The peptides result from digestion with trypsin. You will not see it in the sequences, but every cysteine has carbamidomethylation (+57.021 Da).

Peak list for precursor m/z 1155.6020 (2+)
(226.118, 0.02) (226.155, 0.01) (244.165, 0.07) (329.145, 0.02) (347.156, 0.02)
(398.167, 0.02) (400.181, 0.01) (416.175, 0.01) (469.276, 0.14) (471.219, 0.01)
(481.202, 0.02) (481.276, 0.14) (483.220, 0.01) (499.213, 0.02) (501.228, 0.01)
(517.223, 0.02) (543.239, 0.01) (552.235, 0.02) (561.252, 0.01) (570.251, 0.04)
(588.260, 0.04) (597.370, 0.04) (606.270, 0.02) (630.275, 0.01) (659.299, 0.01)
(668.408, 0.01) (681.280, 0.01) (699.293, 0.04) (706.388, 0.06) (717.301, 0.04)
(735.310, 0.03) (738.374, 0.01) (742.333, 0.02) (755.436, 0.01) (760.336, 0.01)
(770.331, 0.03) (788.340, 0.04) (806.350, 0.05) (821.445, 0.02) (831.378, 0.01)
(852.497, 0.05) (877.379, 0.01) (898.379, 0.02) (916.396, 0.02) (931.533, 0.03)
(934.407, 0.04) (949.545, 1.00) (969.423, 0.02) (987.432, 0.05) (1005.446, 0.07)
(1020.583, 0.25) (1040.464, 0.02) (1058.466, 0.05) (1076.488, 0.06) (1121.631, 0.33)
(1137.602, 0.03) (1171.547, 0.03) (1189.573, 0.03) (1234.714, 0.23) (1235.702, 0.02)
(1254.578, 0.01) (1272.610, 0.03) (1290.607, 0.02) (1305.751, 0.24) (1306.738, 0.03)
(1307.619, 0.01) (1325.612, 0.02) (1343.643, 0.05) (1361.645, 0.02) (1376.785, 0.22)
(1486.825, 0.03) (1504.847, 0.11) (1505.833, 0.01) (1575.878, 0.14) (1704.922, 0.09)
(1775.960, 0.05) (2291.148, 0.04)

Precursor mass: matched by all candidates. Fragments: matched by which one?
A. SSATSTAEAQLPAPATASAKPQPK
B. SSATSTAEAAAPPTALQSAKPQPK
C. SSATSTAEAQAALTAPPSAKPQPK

C fits best.

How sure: 99%
Annotated peaks: 226.118 [internal-PQ]; 226.155 [y2-H2O]; 244.165 [y2]; 329.145 [b4-H2O]; 347.156 [b4]; 400.181 [internal-AEAQ]; 416.175 [b5-H2O]; 469.276 [y4]; 481.276 [internal-PPSAK]; 517.223 [b6-H2O]; 588.260 [b7-H2O]; 597.370 [y5]; 606.270 [b7]; 668.408 [y6]; 717.301 [b8-H2O]; 735.310 [b8]; 755.436 [y7]; 788.340 [b9-H2O]; 806.350 [b9]; 852.497 [y8]; 916.396 [b10-H2O]; 931.533 [y9-H2O]; 934.407 [b10]; 949.545 [y9]; 987.432 [b11-H2O]; 1005.446 [b11]; 1020.583 [y10]; 1058.466 [b12-H2O]; 1076.488 [b12]; 1121.631 [y11]; 1171.547 [b13-H2O]; 1189.573 [b13]; 1234.714 [y12]; 1272.610 [b14-H2O]; 1290.607 [b14]; 1305.751 [y13]; 1343.643 [b15-H2O]; 1361.645 [b15]; 1376.785 [y14]; 1486.825 [y15-H2O]; 1504.847 [y15]; 1575.878 [y16]; 1704.922 [y17]; 1775.960 [y18]